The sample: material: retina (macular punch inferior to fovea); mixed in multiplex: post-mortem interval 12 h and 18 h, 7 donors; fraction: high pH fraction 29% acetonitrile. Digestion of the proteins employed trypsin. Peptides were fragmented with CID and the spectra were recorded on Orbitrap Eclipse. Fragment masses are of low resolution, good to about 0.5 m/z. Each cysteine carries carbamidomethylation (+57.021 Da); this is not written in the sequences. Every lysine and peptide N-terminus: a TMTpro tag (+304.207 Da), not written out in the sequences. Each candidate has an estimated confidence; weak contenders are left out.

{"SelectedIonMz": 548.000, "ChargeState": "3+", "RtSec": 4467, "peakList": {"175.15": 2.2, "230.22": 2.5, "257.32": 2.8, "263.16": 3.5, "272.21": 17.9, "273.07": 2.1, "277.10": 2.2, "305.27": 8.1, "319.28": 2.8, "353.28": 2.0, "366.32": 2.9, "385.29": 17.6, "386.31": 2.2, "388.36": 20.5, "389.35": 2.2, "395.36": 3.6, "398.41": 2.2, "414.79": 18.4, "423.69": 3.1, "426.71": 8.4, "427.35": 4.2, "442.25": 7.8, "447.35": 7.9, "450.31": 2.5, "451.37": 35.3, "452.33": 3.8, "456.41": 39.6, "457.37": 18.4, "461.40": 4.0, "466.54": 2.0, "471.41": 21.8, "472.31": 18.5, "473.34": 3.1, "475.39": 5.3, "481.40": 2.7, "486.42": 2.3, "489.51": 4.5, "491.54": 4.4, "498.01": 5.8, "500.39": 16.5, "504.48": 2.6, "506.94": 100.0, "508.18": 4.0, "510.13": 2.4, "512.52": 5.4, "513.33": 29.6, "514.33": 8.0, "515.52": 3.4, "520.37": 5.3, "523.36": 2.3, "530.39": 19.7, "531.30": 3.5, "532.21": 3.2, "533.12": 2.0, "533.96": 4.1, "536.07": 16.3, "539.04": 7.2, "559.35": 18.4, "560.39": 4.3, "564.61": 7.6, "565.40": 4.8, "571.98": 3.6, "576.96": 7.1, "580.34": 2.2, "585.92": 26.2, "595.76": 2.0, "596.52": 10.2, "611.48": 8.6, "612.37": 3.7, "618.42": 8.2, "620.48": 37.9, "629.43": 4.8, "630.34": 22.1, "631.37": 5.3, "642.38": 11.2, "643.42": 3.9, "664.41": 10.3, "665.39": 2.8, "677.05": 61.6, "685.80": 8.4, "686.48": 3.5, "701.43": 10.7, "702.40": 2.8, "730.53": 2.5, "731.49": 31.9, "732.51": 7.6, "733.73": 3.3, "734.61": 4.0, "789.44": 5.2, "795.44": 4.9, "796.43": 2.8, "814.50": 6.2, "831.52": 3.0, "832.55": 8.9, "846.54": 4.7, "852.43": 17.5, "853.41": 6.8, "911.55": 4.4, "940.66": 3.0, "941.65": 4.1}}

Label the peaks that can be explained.
506.94 = b7++; 677.05 = b11-H2O++; 456.41 = y9++; 620.48 = b10-H2O++; 731.49 = b4; 585.92 = b9++; 630.34 = y6; 471.41 = b6++ or b2-H2O; 472.31 = y4; 559.35 = y5; 414.79 = b5++; 272.21 = y2; 385.29 = y3; 701.43 = y7; 685.80 = b11++; 618.42 = b3; 732.51 = b4 M+1; 814.50 = y8; 631.37 = y6 M+1; 911.55 = y9; 560.39 = y5 M+1; 941.65 = b6; 461.40 = a2; 473.34 = y4 M+1; 702.40 = y7 M+1; 175.15 = y1; 386.31 = y3 M+1

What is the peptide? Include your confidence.
* ALELPLAASSIPR (confident, 99%)

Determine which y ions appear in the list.
y1, y2, y3, y4, y5, y6, y7, y8 and y9.